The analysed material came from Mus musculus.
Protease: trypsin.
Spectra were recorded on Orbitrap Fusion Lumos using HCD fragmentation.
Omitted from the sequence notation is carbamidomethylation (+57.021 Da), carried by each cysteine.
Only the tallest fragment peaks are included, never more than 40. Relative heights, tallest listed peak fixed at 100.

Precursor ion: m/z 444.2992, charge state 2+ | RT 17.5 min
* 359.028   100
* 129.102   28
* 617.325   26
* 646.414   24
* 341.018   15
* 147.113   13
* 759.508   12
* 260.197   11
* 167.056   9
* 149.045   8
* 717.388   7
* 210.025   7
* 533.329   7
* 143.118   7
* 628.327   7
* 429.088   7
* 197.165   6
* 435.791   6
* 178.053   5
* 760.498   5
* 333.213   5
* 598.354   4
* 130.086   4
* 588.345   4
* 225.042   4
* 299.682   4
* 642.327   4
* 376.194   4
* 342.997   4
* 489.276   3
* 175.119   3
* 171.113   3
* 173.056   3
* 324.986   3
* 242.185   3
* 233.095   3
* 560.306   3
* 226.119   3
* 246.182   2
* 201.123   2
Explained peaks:
147.11 y1
246.18 y2
333.21 y3
533.33 y5
646.41 y6
242.19 b2
129.10 y1-H2O
130.09 y1-NH3
435.79 prec-NH3++
Top hit: KIITVSVK - confident
Mods: none; Molecular formula: C41H78N10O11; Backbone bonds with an ion: 5 of 7; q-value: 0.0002; Protein: Eukaryotic translation initiation factor 4 gamma 3 (Eif4g3, Q80XI3); Residues: 709-716; Taxon: Mus musculus; Stretches of unproven order: K1-I2, T4-V5